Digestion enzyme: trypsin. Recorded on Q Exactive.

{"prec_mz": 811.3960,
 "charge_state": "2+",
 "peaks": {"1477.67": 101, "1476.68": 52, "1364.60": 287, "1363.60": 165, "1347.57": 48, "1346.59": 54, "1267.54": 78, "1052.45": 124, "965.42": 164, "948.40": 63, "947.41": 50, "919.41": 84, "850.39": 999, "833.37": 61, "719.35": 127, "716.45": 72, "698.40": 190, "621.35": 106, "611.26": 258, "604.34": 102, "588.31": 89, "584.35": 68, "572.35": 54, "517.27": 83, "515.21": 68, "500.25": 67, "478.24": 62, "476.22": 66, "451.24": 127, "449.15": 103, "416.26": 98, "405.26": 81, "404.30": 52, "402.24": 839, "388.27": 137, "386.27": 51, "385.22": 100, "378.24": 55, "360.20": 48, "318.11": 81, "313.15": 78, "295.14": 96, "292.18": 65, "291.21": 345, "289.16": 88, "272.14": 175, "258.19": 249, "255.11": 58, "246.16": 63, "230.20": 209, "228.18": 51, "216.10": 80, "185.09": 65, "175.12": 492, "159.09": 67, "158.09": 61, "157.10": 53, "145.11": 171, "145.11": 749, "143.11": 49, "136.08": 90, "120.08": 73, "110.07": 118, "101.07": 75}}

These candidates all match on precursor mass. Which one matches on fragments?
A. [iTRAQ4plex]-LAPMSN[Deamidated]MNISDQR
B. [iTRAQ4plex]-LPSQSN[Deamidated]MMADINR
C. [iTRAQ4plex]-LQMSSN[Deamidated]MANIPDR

The answer is B, [iTRAQ4plex]-LPSQSN[Deamidated]MMADINR.

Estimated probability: 0.99
Explained peaks:
101.07: imm. Q
145.11: cleaved tag
157.10: internal PS-CO
158.09: y1-NH3
175.12: y1
185.09: internal PS
216.10: internal SQ
230.20: a1
258.19: b1
272.14: y2-NH3
289.16: y2
295.14: internal PSQ-H2O
313.15: internal PSQ
318.11: internal MAD
385.22: y3-NH3
402.24: y3
449.15: internal N[Deamidated]MMA
500.25: y4-NH3
515.21: internal PSQSN[Deamidated]
517.27: y4
588.31: y5
719.35: y6
833.37: y7-NH3
850.39: y7
947.41: y8-H2O
948.40: y8-NH3
965.42: y8
1052.45: y9
1267.54: y11
1346.59: y12-H2O
1347.57: y12-NH3
1364.60: y12